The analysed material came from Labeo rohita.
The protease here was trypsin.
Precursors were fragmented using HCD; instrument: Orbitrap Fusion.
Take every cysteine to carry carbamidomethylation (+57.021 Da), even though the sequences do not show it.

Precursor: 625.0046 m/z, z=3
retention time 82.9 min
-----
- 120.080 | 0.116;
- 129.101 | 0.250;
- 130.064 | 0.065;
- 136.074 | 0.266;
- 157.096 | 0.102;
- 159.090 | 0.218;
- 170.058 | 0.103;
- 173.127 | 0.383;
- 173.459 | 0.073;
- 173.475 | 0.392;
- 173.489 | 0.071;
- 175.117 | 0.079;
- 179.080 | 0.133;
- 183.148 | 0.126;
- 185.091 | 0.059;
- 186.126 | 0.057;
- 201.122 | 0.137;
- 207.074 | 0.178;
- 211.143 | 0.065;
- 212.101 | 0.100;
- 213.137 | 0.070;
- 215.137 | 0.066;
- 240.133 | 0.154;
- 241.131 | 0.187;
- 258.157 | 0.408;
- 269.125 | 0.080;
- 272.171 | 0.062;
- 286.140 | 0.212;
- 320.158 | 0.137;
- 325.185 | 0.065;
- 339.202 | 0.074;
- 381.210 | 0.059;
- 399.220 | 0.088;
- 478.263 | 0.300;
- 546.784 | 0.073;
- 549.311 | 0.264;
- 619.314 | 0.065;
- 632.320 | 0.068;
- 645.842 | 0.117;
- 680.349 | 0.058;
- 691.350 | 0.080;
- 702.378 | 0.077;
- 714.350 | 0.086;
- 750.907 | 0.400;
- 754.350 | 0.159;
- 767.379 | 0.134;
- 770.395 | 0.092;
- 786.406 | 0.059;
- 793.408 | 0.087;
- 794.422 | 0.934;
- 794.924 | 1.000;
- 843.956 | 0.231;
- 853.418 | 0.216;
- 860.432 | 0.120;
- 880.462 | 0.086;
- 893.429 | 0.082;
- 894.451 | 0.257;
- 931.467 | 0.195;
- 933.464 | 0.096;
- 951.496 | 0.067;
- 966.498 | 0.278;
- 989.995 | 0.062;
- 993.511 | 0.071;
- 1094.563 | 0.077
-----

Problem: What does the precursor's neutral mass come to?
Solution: 1871.992 Da. Working: subtract the proton mass 1.00728 from the m/z, then multiply by 3.

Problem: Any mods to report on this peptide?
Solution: No.

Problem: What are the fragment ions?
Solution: 175.117 is y1+ +R, 272.171 is y2+ +P, 645.842 is y10++, 702.378 is y11++ +L, 750.907 is y12++ +P, 794.422 is y13++ +S, 843.956 is y14++ +V, 258.157 is a2+, 619.314 is p-NH3+++, 399.220 is int. SPLT, 136.074 is imm. Y, 159.090 is imm. W, 794.924 is y13++ isotope

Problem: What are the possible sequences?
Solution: WVSPLTEELYNLRPR 99%